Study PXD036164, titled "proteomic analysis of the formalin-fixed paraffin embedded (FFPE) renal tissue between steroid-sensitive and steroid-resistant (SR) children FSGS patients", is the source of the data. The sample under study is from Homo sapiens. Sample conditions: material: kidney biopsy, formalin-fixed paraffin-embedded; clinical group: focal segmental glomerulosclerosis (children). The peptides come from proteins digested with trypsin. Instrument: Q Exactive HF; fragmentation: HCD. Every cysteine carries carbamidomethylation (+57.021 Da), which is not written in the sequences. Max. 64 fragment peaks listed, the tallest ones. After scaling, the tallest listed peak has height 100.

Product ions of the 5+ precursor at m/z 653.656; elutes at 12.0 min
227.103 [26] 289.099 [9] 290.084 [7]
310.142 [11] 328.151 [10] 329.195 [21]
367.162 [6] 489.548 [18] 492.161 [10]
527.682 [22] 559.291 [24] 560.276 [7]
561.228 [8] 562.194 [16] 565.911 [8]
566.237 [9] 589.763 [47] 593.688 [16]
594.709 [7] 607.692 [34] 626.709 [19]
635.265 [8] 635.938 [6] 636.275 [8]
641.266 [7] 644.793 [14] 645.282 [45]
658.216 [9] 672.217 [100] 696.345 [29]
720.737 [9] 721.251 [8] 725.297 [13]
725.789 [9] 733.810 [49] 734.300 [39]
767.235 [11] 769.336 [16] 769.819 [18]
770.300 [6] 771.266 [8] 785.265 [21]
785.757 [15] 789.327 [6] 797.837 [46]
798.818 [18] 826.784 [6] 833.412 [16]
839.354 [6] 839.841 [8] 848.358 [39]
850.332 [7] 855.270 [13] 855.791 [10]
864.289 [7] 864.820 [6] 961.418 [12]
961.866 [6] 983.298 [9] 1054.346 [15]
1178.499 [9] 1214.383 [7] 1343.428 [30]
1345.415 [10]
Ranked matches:
* (+27.99)-CSCHGHSEACEPETGACQGCQHHTEGPR 0.75
Identified fragments: [(329.195, "y3"), (559.291, "y5"), (696.345, "y6"), (833.412, "y7"), (1178.499, "y10"), (589.763, "y10++"), (733.810, "y12++"), (489.548, "y12+++"), (769.336, "y13++"), (797.837, "y14++"), (848.358, "y15++"), (565.911, "y15+++"), (961.418, "y17++"), (641.266, "y17+++"), (767.235, "b6"), (983.298, "b8"), (492.161, "b8++"), (1054.346, "b9"), (527.682, "b9++"), (1214.383, "b10"), (607.692, "b10++"), (1343.428, "b11"), (672.217, "b11++"), (720.737, "b12++"), (785.265, "b13++"), (864.289, "b15++"), (644.793, "y11-H2O++"), (645.282, "y11-NH3++"), (725.297, "y12-NH3++"), (789.327, "y14-NH3++"), (839.354, "y15-H2O++"), (839.841, "y15-NH3++"), (826.784, "b14-H2O++"), (227.103, "internal EP"), (289.099, "internal CQ"), (290.084, "internal CE"), (310.142, "internal PET-H2O"), (328.151, "internal PET")]